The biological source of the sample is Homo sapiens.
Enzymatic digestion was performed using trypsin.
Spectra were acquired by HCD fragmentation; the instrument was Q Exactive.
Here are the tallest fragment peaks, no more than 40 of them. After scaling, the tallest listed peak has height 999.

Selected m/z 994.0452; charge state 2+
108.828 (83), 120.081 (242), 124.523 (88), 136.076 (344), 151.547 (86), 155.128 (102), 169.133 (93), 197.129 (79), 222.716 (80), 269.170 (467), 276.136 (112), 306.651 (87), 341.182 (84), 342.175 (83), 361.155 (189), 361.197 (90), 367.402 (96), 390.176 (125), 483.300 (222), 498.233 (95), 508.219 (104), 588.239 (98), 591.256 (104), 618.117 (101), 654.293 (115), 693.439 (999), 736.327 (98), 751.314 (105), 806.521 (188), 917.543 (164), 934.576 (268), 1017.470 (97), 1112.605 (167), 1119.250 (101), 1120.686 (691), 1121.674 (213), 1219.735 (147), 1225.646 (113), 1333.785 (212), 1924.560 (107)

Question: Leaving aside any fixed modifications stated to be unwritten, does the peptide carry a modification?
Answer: Yes. The peptide carries the following: a heavy SILAC label on K18.

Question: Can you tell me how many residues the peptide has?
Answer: A total of 18 residues.

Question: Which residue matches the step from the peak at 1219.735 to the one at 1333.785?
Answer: For a gap of 114.050, the match is asparagine (N), with residue mass 114.043.

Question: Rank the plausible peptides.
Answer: YGGTFQNVSVQLPITLNK[+8.0142]
Chance of being right: 99%

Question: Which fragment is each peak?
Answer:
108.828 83 ?
120.081 242 imm. F
124.523 88 ?
136.076 344 imm. Y
151.547 86 ?
155.128 102 y1
169.133 93 ?
197.129 79 ?
222.716 80 ?
269.170 467 y2
276.136 112 int. FQ
306.651 87 ?
341.182 84 ?
342.175 83 int. QNV
361.155 189 b4-H2O
361.197 90 ?
367.402 96 ?
390.176 125 int. FQN
483.300 222 y4
498.233 95 ?
508.219 104 b5-H2O
588.239 98 ?
591.256 104 ?
618.117 101 ?
654.293 115 b6
693.439 999 y6
736.327 98 ?
751.314 105 b7-NH3
806.521 188 y7
917.543 164 y8-NH3
934.576 268 y8
1017.470 97 ?
1112.605 167 ?
1119.250 101 ?
1120.686 691 y10
1121.674 213 ?
1219.735 147 y11
1225.646 113 ?
1333.785 212 y12
1924.560 107 ?

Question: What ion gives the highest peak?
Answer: m/z 693.439 = y6; the last 6 residues (PITLNK), charge 1+.